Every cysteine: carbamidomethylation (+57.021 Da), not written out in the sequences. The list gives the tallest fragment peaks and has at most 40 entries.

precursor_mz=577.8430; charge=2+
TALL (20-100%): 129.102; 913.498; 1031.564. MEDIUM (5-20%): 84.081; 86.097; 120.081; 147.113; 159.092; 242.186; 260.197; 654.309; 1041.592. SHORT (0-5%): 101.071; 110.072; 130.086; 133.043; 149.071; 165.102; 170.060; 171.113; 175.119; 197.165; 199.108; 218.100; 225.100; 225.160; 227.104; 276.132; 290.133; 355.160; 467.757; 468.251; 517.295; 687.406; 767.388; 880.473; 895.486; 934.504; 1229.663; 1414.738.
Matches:
1. LKPEQLADLK: secure, 99%
Modifications: none
Elemental formula: C52H91N13O16
Theoretical neutral mass: 1153.6707 Da
Explained intensity: 72%
Bond coverage: 5 of 9
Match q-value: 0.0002
Residues the ladder does not order: P3-E4, Q5-D8
Fragment ions: 129.102 y_1-H2O | 913.498 y_8 | 86.097 imm L/I | 260.197 y_2 | 242.186 b_2 | 84.081 imm K-NH3 | 654.309 int(PEQLAD) | 147.113 y_1 | 1041.592 y_9 | 895.486 b_8 | 355.160 int(PEQ) | 101.071 imm Q | 687.406 y_6 | 225.160 b_2-NH3 | 130.086 y_1-NH3

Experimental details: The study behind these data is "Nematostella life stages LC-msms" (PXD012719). The analysed material came from Nematostella vectensis. Protease: trypsin. Source instrument: Q Exactive. Fragment peaks have been charge-reduced to 1+ wherever their charge could be determined.